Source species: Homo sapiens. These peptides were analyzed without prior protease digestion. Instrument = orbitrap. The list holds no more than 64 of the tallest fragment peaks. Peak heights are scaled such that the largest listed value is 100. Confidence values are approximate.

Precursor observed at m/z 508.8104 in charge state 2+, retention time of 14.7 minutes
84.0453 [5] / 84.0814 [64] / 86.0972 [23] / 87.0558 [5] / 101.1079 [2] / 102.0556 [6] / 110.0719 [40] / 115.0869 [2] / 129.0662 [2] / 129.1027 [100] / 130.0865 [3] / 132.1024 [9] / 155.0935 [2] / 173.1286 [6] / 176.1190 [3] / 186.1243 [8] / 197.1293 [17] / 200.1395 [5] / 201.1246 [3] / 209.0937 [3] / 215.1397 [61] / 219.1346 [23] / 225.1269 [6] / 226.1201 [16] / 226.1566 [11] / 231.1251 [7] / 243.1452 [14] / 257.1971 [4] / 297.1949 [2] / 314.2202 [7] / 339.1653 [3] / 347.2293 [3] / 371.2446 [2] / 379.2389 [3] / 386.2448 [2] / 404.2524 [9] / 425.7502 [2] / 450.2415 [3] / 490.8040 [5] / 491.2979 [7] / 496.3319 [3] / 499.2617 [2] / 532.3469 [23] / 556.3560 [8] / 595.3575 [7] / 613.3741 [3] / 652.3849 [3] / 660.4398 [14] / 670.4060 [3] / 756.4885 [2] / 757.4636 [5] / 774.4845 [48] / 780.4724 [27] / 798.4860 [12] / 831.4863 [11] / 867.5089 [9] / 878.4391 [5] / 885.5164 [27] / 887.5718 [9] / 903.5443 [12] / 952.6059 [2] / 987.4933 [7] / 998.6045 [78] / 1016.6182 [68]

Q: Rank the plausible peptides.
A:
1. EINKKGKSL	99%

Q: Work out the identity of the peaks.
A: 84.05: imm. E-H2O; 84.08: imm. K-NH3; 86.10: imm. L/I; 87.06: imm. N; 101.11: imm. K; 102.06: a1; 132.10: y1; 201.12: y2-H2O; 215.14: a2; 219.13: y2; 225.13: b2-H2O; 314.22: internal KKG; 339.17: b3-H2O; 347.23: y3; 386.24: y4-H2O; 404.25: y4; 532.35: y5; 595.36: b5-H2O; 613.37: b5; 652.38: b6-H2O; 660.44: y6; 757.46: y7-NH3; 774.48: y7; 780.47: b7-H2O; 798.49: b7; 867.51: b8-H2O; 885.52: b8; 887.57: y8; 1016.62: prec